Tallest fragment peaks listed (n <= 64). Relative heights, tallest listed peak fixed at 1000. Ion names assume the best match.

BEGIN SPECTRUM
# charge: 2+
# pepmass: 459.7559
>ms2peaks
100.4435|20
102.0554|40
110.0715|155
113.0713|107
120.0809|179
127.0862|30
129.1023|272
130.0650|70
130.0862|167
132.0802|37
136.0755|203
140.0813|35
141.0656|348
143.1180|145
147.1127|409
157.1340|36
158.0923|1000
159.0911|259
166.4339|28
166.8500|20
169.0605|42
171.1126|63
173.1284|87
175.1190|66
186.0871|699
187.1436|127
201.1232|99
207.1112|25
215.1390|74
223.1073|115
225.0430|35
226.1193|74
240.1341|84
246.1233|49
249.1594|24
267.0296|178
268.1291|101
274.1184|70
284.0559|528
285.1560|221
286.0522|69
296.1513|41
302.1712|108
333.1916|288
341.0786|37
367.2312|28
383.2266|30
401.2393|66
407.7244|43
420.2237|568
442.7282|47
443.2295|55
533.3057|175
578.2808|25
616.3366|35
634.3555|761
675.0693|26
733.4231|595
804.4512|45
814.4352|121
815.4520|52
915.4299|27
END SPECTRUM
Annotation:
147.1127 y1
333.1916 y2
420.2237 y3
533.3057 y4
634.3555 y5
733.4231 y6
186.0871 b2
285.1560 b3
129.1023 y1-H2O
130.0862 y1-NH3
169.0605 b2-NH3
268.1291 b3-NH3
158.0923 a2
143.1180 int. AV-CO
171.1126 int. AV
173.1284 int. VT-CO
187.1436 int. TI-CO
201.1232 int. VT
215.1390 int. TI
246.1233 int. SW-CO
274.1184 int. SW
302.1712 int. TIS
401.2393 int. VTIS
159.0911 Imm-W
Best match: NAVTISWK
Assignment confidence: confident, 99%
Error: +0.2 ppm
Share of listed intensity explained: 67%
Cleavages seen: 6 of 7
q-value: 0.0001
Protein match: Titin isoform X1 (ttn.2, A0AC58GHF7)
Precursor neutral mass: 917.497 Da
Residues whose order the peaks leave open: N1-A2

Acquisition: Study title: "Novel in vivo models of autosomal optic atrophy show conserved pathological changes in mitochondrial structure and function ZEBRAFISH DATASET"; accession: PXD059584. Species sampled: Danio rerio. Recorded for this sample: material: larval heads. Digestion was done with trypsin. Tandem mass spectra were obtained on Q Exactive. Processing: isotope clusters collapsed and converted to charge 1; other peaks left as measured.